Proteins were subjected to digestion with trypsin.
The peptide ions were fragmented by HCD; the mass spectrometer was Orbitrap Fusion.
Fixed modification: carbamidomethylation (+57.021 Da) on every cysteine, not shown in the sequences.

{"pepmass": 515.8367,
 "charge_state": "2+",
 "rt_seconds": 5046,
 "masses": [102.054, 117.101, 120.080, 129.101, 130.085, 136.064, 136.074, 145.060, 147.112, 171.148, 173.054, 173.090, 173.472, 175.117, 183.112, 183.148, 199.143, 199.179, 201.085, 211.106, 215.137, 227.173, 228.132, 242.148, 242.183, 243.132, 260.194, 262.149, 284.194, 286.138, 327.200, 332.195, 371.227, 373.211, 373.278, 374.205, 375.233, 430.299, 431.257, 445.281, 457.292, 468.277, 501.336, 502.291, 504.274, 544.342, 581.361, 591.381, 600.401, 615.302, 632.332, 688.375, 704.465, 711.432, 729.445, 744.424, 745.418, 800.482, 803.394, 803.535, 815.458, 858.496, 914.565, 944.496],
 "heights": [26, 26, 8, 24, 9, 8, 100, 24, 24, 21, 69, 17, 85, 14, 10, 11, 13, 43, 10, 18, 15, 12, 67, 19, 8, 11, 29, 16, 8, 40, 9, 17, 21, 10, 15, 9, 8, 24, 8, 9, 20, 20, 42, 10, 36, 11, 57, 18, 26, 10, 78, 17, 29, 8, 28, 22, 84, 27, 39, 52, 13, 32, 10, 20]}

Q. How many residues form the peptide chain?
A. Peptide length = 9 residues.

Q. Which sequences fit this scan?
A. VQVLAFLIK 0.99

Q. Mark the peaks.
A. 120.080 = imm F, 129.101 = y1-H2O, 130.085 = y1-NH3, 147.112 = y1, 211.106 = b2-NH3, 228.132 = b2, 260.194 = y2, 327.200 = b3, 373.278 = y3, 591.381 = y5, 704.465 = y6, 803.535 = y7, 914.565 = y8-NH3
Likely interfering peptide: KLEPIYAEVAGLLK, charge 3, m/z 515.31; its peaks: 242.183 = b2, 371.227 = b3, 430.299 = y4, 468.277 = b4, 501.336 = y5, 581.361 = b5, 600.401 = y6, 729.445 = y7, 744.424 = b6, 800.482 = y8, 815.458 = b7, 944.496 = b8